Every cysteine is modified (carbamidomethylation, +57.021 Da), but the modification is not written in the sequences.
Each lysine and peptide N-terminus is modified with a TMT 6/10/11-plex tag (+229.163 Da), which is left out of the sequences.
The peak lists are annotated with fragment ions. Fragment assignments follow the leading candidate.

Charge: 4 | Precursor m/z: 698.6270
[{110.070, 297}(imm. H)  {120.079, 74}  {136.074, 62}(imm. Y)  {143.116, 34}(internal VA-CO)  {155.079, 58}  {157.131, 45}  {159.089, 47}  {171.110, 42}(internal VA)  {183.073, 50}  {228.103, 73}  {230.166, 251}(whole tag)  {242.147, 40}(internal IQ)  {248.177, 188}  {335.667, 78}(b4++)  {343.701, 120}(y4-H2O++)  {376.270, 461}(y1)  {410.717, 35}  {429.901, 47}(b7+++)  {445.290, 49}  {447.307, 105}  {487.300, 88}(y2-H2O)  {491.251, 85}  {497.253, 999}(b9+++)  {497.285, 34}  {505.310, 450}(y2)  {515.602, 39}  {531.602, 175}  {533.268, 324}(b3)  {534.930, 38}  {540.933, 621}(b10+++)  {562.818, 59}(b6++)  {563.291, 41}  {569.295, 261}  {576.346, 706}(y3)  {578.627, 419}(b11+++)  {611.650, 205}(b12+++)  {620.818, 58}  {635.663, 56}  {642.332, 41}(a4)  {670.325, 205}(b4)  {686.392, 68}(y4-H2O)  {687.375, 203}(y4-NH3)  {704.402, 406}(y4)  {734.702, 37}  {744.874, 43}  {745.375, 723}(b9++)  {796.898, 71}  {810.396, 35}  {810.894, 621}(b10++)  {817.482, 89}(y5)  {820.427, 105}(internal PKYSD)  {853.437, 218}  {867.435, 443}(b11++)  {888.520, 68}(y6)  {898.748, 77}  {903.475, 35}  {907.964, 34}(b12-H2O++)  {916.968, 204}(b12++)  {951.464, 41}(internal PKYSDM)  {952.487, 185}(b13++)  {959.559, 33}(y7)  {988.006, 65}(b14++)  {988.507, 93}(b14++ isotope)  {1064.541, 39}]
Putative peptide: STDHPKYSDMIVAAIQAEK
Confidence: 99%
Modifications: only the fixed ones | Chemical formula: C115[13C]12H206N27[15N]3O37S | Monoisotopic mass: 2790.5195 Da | Intensity explained: 81% | Bond coverage: 14 of 18 | Residues the ladder does not order: S1-D3, P5-K6, S8-D9

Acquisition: The biological source of the sample is Mus musculus. Experimental condition: run type: fraction series; material: striatum; mixed conditions: vehicle + L-dopa and sitagliptin + L-dopa; fraction: fraction 09. Digestion was done with trypsin. These are HCD spectra acquired on Orbitrap Exploris 240.